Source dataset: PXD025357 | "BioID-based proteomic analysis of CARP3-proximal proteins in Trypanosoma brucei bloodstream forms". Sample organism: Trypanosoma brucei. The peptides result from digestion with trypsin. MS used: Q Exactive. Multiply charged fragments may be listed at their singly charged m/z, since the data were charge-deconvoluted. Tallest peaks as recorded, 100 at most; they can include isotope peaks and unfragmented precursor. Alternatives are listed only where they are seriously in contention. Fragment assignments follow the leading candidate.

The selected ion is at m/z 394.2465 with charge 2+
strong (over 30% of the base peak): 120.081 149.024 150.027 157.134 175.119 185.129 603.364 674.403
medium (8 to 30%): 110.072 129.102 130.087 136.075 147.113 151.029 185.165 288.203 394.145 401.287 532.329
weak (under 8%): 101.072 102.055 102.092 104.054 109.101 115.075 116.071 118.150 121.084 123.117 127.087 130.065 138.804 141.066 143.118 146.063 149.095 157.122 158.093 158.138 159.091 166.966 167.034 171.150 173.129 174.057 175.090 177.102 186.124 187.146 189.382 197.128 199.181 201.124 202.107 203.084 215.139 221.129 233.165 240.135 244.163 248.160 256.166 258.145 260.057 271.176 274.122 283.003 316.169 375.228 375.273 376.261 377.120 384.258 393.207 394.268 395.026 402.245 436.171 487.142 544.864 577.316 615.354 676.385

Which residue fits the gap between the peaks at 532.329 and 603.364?
Between the peaks lies a gap of 71.035, matching alanine (A), for which the residue mass is 71.037.

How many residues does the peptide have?
Length: 7 residues.

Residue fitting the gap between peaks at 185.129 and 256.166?
Gap: 71.037 | Match: alanine (A) | Residue mass: 71.037

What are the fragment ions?
ion	m/z
y(1)+ +R	175.119
y(2)+ +I	288.203
y(3)+ +L	401.287
y(4)+ +M	532.329
y(5)+ +A	603.364
y(6)+ +A	674.403
b(2)+ +LA	185.129
b(3)+ +A	256.166
y(1)-NH3+	158.093
y(2)-NH3+	271.176
y(3)-NH3+	384.258
a(2)+	157.134
int AM-CO	175.090
int AM	203.084
int AAM	274.122
int AML	316.169
imm(M)	104.054
a(2)+ isotope	158.138

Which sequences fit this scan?
LAAMLIR (probable, 95%)